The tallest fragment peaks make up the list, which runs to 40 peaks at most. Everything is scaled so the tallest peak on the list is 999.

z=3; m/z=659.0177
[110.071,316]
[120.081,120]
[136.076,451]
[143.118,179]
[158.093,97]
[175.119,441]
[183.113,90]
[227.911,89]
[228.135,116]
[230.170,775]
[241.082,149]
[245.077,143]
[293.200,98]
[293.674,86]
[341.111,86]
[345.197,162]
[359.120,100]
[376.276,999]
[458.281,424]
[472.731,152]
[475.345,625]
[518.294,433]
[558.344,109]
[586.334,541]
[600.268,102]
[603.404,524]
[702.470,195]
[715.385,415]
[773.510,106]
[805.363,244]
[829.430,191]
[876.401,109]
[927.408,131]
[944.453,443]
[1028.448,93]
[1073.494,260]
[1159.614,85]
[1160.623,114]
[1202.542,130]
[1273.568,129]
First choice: [TMT6plex]-DIQENDEEAVQVK[TMT6plex] [99%]
Chemical formula: C78[13C]8H141N19[15N]2O31
Explained intensity: 64%
Bond coverage: 12 of 12
Protein: 26S proteasome non-ATPase regulatory subunit 11 (PSMD11, O00231)
Taxon: Homo sapiens
Measured neutral mass: 1974.031 Da
Peak identities: 228.14 (internal-VQ) | 230.17 (tag ion) | 245.08 (internal-DE) | 341.11 (internal-END-18) | 345.20 (b1) | 359.12 (internal-END) | 376.28 (y1) | 458.28 (b2) | 475.35 (y2) | 558.34 (a3) | 586.33 (b3) | 603.40 (y3) | 702.47 (y4) | 715.39 (b4) | 773.51 (y5) | 829.43 (b5) | 944.45 (b6) | 1073.49 (b7) | 1202.54 (b8) | 1273.57 (b9)

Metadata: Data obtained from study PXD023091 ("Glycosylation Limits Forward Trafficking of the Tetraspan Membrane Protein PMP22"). Source organism: Homo sapiens. The study asks how N-glycosylation and ER quality control factors limit plasma membrane trafficking of PMP22 and its Charcot-Marie-Tooth disease variants. Myc-tagged wild type, glycosylation-deficient N41Q and unstable L16P PMP22 were expressed in HEK293 cells and co-immunoprecipitated with anti-myc beads; interacting proteins were quantified by TMT 6-plex against mock (untagged) controls. Sample conditions: strain: HEK293; material: cell lysate; treatment: anti-myc co-immunoprecipitation (PMP22 bait); extract: anti-myc immunoprecipitate; method: TMT 6-plex, MudPIT LC-MS/MS. Protease used: trypsin. Fragmentation | HCD.